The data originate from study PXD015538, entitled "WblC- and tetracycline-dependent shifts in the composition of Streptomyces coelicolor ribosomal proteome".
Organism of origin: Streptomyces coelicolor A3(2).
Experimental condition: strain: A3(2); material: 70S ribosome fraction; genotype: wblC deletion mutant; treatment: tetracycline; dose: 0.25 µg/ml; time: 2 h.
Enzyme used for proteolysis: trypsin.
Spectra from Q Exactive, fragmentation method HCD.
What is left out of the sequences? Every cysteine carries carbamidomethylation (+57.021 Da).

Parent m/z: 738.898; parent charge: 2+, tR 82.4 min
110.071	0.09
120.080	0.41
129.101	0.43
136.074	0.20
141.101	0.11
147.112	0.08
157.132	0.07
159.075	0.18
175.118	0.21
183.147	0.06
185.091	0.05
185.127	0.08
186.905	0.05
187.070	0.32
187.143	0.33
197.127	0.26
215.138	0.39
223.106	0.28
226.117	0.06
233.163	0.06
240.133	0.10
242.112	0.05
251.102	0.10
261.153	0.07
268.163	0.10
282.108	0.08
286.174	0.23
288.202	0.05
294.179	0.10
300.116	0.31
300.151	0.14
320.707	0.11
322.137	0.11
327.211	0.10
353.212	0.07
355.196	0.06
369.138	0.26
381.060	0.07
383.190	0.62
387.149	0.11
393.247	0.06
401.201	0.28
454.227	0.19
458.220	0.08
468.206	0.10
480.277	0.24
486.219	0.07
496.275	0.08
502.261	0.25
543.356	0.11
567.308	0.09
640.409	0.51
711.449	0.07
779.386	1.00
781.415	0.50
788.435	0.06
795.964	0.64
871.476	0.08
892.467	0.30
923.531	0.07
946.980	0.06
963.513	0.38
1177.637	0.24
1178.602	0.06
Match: DAITLALPSDSVFK
ID confidence: near certain
Intensity explained: 48%
Bonds covered: 10 of 13
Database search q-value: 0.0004
Fragment ions:
110.071	0.09 (none)
120.080	0.41 (imm F)
129.101	0.43 (y1-H2O)
136.074	0.20 (none)
141.101	0.11 (none)
147.112	0.08 (y1)
157.132	0.07 (none)
159.075	0.18 (a2)
175.118	0.21 (none)
183.147	0.06 (none)
185.091	0.05 (none)
185.127	0.08 (none)
186.905	0.05 (none)
187.070	0.32 (b2)
187.143	0.33 (none)
197.127	0.26 (none)
215.138	0.39 (none)
223.106	0.28 (none)
226.117	0.06 (none)
233.163	0.06 (none)
240.133	0.10 (none)
242.112	0.05 (none)
251.102	0.10 (none)
261.153	0.07 (none)
268.163	0.10 (internal AIT-H2O)
282.108	0.08 (internal PSD-H2O)
286.174	0.23 (internal AIT)
288.202	0.05 (none)
294.179	0.10 (y2)
300.116	0.31 (internal PSD)
300.151	0.14 (b3)
320.707	0.11 (none)
322.137	0.11 (none)
327.211	0.10 (none)
353.212	0.07 (none)
355.196	0.06 (none)
369.138	0.26 (none)
381.060	0.07 (none)
383.190	0.62 (b4-H2O)
387.149	0.11 (internal PSDS)
393.247	0.06 (y3)
401.201	0.28 (b4)
454.227	0.19 (none)
458.220	0.08 (none)
468.206	0.10 (none)
480.277	0.24 (y4)
486.219	0.07 (internal PSDSV)
496.275	0.08 (b5-H2O)
502.261	0.25 (none)
543.356	0.11 (none)
567.308	0.09 (b6-H2O)
640.409	0.51 (none)
711.449	0.07 (none)
779.386	1.00 (y7)
781.415	0.50 (none)
788.435	0.06 (none)
795.964	0.64 (none)
871.476	0.08 (none)
892.467	0.30 (y8)
923.531	0.07 (none)
946.980	0.06 (none)
963.513	0.38 (y9)
1177.637	0.24 (y11)
1178.602	0.06 (none)